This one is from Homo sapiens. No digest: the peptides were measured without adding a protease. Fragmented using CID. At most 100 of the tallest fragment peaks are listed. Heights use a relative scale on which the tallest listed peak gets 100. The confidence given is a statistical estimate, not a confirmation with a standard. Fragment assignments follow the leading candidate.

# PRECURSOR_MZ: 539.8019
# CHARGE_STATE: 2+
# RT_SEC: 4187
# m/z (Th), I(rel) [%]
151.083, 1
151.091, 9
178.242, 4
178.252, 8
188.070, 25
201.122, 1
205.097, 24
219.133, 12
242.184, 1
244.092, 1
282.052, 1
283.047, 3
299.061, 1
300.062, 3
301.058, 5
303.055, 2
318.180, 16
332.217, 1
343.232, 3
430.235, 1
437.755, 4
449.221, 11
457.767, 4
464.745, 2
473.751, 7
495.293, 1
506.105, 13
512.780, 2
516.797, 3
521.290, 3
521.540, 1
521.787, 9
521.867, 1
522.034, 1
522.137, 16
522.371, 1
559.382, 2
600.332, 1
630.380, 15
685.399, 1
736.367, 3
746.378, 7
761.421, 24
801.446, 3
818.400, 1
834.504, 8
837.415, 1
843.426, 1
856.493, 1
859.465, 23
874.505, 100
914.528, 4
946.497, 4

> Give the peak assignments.
205.097: y1
318.180: y2
449.221: y3
736.367: y6
837.415: y7
242.184: b2
343.232: b3
630.380: b6
761.421: b7
874.505: b8
437.755: b8++
856.493: b8-H2O
201.122: int. TV

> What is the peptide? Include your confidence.
KLTSTVMLW
Estimated confidence: 0.99

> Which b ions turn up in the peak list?
b2, b3, b6, b7 and b8.

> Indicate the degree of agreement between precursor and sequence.
The computed m/z is 539.8019; the error is therefore 0.0 ppm.

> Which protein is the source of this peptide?
F-actin-capping protein subunit beta (CAPZB, P47756), residues 168 to 176.